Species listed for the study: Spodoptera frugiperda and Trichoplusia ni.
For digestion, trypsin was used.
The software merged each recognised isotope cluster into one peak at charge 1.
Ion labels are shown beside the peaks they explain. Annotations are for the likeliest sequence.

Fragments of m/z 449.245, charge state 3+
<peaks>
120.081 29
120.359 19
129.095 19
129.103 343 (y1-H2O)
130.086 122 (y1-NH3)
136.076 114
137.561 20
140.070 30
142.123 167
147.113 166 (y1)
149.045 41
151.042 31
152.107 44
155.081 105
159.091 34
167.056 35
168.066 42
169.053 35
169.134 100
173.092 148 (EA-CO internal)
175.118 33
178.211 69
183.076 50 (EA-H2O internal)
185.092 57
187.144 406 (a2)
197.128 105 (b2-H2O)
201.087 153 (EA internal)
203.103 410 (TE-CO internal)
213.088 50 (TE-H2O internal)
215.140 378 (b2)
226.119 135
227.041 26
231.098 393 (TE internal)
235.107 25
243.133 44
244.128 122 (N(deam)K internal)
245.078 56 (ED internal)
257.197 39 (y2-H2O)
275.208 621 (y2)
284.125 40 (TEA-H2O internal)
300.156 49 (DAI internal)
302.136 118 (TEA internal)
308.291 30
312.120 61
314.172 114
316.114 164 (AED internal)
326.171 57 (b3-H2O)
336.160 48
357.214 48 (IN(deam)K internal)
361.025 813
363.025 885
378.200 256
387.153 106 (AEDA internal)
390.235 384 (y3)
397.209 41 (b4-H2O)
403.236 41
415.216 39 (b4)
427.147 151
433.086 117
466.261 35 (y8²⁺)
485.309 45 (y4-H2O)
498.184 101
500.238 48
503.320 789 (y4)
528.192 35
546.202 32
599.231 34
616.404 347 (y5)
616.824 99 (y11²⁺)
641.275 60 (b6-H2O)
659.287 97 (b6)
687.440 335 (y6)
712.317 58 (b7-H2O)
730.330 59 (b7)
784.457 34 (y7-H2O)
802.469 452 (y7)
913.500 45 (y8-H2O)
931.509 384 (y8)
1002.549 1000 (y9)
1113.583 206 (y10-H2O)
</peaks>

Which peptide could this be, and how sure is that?
LTEAEDAIIN(deam)KK - 99%

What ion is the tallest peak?
m/z 1002.549, ion y9, the last 9 residues (AEDAIINKK), charge 1+.